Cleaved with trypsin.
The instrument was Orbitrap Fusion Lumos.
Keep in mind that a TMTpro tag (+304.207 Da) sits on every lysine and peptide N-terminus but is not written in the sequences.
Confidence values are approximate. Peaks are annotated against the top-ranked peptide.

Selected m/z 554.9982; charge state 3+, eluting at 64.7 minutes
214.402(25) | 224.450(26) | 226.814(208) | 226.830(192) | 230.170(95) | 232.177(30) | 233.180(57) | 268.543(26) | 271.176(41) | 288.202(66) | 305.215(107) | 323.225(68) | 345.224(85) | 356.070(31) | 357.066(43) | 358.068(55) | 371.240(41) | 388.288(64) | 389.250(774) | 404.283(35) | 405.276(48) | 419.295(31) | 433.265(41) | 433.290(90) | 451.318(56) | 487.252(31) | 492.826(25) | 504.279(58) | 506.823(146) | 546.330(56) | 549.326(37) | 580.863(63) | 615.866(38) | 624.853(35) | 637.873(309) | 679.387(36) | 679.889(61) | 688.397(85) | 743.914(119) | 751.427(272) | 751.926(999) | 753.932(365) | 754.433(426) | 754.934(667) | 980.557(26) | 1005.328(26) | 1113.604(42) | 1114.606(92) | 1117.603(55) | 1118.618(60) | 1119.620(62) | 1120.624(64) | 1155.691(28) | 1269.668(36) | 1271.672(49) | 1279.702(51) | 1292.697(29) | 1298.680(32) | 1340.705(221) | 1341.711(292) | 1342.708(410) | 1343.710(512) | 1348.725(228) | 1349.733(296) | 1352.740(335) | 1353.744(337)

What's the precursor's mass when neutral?
Subtract 1.00728 from the m/z and multiply the result by 3: 1661.973 Da.

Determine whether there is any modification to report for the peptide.
No, there is none to report.

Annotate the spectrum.
y2-NH3 at 271.176 | y2 at 288.202 | intact tag at 305.215 | y3-H2O at 371.240 | y3 at 389.250 | a1 at 405.276 | b2^2 at 433.290 | y4-NH3 at 487.252 | y4 at 504.279 | b3^2 at 506.823 | parent-NH3^3 at 549.326 | y7^2 at 615.866 | b5^2 at 637.873 | b6-H2O^2 at 679.387 | b6-NH3^2 at 679.889 | b6^2 at 688.397

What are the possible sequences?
{"QKFFDTLR": "firm, 99%"}

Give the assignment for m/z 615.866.
m/z 615.866 is assigned as y7^2, that is, the last 7 residues (KFFDTLR), charge 2+.

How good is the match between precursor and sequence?
The expected m/z is 554.9990, making the error -1.4 ppm.

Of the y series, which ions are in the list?
y2, y3, y4 and y7.